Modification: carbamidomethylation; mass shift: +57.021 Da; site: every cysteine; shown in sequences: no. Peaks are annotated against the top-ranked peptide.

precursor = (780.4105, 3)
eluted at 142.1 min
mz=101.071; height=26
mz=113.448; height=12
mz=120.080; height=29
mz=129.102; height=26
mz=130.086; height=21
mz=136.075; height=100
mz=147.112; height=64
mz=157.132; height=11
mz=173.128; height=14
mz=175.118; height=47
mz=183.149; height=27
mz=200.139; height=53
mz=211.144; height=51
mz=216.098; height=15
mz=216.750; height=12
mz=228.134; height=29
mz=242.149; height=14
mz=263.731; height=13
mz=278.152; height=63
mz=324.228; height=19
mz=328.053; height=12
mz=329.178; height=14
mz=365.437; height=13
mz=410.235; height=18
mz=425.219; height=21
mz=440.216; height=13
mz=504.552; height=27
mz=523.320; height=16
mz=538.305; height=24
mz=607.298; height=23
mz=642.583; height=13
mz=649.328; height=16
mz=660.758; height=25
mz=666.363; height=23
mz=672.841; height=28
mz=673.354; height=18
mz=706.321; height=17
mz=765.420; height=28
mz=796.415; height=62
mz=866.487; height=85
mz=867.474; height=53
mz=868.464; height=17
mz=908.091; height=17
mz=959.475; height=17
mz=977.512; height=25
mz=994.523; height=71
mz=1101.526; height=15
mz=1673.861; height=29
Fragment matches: 101.071 imm. Q; 120.080 imm. F; 129.102 y1-H2O; 130.086 y1-NH3; 136.075 imm. Y; 147.112 y1; 183.149 a2; 200.139 NL-CO internal; 211.144 b2; 216.098 QS internal; 228.134 NL internal; 242.149 LQ internal; 278.152 y2; 324.228 b3; 329.178 TNL internal; 410.235 PLAQ internal; 425.219 y3; 523.320 b5; 538.305 y4; 649.328 y5-NH3; 666.363 y5; 765.420 y6; 796.415 b8; 866.487 y7; 959.475 b9; 977.512 y8-NH3; 994.523 y8
Top candidate: LPLAQSADYGTNLQTVQLFMK picked at isotope +1
Assignment confidence: good
Alternative assignments: none close
PTMs: none
Formula: C105H168N26O32S
Calculated mass: 2337.2039 Da
Backbone bonds with an ion: 13 of 20
Source protein: Spectrin beta chain, erythrocytic (SPTB, P11277)
Order taken from the database: L1-P2, A4-Q5, S6-D8, G10-L13

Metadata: The biological source of the sample is Homo sapiens. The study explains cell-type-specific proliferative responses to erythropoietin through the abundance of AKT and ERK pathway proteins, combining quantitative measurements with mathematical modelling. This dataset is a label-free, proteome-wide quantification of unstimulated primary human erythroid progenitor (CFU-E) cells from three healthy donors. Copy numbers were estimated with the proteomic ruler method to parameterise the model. The sample: strain: primary erythroid progenitor (CFU-E) cells; material: whole cell lysate; clinical group: healthy donor; treatment: unstimulated, growth factor deprived; method: label-free LC-MS/MS, Q Exactive. For digestion, trypsin was used. The technique used to fragment the peptides was HCD.